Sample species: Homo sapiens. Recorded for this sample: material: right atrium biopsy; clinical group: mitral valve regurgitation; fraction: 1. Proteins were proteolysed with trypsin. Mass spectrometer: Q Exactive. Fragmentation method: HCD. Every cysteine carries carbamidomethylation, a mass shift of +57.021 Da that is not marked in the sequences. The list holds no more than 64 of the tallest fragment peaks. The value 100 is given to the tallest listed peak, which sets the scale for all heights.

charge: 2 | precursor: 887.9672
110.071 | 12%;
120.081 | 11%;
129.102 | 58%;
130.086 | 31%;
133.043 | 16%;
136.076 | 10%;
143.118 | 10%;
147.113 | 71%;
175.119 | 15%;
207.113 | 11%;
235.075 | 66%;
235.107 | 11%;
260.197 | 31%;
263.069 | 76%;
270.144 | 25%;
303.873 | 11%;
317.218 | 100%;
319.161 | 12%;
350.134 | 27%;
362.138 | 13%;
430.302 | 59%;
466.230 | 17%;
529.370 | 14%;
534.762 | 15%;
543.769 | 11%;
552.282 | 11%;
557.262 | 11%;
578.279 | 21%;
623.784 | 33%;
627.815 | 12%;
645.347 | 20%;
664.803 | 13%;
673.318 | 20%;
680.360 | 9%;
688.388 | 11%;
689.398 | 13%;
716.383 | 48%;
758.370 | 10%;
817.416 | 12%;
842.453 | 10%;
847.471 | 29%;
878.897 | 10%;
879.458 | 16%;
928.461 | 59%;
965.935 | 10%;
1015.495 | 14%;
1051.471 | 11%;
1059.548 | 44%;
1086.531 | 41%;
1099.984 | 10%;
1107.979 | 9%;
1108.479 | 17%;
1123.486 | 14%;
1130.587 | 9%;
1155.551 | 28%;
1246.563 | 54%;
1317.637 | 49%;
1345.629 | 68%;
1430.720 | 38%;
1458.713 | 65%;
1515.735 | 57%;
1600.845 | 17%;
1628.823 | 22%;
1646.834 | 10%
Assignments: 147.113 [y1]; 260.197 [y2]; 317.218 [y3]; 430.302 [y4]; 529.370 [y5]; 689.398 [y6]; 847.471 [y8]; 1059.548 [y10]; 1130.587 [y11]; 645.347 [b6]; 716.383 [b7]; 928.461 [b9]; 1015.495 [b10]; 1086.531 [b11]; 543.769 [b11++]; 1246.563 [b12]; 623.784 [b12++]; 1345.629 [b13]; 673.318 [b13++]; 1458.713 [b14]; 1515.735 [b15]; 758.370 [b15++]; 1628.823 [b16]; 129.102 [y1-H2O]; 130.086 [y1-NH3]; 534.762 [b11-H2O++]; 664.803 [b13-NH3++]; 688.388 [a7]; 1317.637 [a13]; 1430.720 [a14]; 879.458 [p-NH3++]; 120.081 [Imm-F]; 133.043 [Imm-C(cam)]
Leading candidate: GRVFANAPDSACVIGLK
Probability correct: 99%
Could also be: -
Precursor error: +0.1 ppm; Matched intensity: 68%; Protein: ATP-dependent 6-phosphofructokinase, liver type (PFKL, P17858); Taxon: Homo sapiens; Order not shown by the fragments: G1-N6, P8-D9